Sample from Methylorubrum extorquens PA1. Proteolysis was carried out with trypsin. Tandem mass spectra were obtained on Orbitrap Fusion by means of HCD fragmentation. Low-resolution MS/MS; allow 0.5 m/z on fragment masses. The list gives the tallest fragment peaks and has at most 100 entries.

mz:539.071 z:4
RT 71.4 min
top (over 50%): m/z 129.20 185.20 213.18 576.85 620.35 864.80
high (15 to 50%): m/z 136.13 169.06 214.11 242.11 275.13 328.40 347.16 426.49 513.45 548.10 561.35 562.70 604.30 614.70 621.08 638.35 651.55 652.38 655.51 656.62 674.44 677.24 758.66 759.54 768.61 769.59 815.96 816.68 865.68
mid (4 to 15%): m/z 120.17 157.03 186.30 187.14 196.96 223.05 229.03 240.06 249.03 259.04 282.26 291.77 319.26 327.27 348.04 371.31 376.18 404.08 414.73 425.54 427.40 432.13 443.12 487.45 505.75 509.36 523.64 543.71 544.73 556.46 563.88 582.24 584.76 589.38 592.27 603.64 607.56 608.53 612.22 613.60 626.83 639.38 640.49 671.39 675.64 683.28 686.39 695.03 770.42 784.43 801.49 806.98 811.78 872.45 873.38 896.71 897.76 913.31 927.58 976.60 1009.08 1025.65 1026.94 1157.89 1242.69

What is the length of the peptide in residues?
It has 19 residues.

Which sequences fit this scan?
VLVNPDYIDVEKLPAVLKK
Estimated probability: 0.99
Alternatives: none close

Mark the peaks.
275.13  y2 +KK
487.45  y4 +VL
655.51  y6 +PA
328.40  y6^2
768.61  y7 +L
896.71  y8 +K
1025.65  y9 +E
513.45  y9^2
677.24  y12^2 +IDV
758.66  y13^2 +Y
815.96  y14^2 +D
864.80  y15^2 +P
576.85  y15^3
614.70  y16^3 +N
213.18  b2 +VL
426.49  b4 +VN
638.35  b6 +PD
801.49  b7 +Y
129.20  y1-18
371.31  y3-17
784.43  b7-17
185.20  a2
136.13  Imm-Y
639.38  b6+i
656.62  y6+i
769.59  y7+i